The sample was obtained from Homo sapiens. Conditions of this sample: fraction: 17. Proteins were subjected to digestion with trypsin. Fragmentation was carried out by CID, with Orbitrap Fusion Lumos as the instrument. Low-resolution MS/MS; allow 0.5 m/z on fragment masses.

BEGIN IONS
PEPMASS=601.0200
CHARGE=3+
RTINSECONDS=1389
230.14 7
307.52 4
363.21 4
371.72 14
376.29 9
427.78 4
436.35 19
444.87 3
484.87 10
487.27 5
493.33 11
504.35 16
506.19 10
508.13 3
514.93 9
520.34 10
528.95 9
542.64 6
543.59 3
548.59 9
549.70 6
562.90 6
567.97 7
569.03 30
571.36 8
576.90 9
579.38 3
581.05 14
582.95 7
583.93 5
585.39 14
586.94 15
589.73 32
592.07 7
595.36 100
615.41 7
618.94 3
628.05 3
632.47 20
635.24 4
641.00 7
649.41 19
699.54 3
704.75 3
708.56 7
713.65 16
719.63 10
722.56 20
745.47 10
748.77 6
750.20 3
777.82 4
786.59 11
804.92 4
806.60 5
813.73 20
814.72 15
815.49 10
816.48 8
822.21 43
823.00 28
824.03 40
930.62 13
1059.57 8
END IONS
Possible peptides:
- (+229.16)-RRAEENALQQK(+229.16) (99%)
Elemental formula: C70[13C]8H135N23[15N]2O23 | Error: +0.6 ppm | Bond coverage: 8 of 10 | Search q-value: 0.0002 | Source protein: Desmoplakin (DSP, P15924) | Protein's organism: Homo sapiens
Marked peaks:
* 371.72 = b4^2
* 376.29 = y1
* 436.35 = b5^2
* 493.33 = b6^2
* 504.35 = y2
* 528.95 = b7^2
* 585.39 = b8^2 or a3
* 615.41 = y3-NH3
* 632.47 = y3
* 649.41 = b9^2
* 708.56 = y10^2
* 713.65 = b10^2
* 745.47 = y4
* 930.62 = y6
* 1059.57 = y7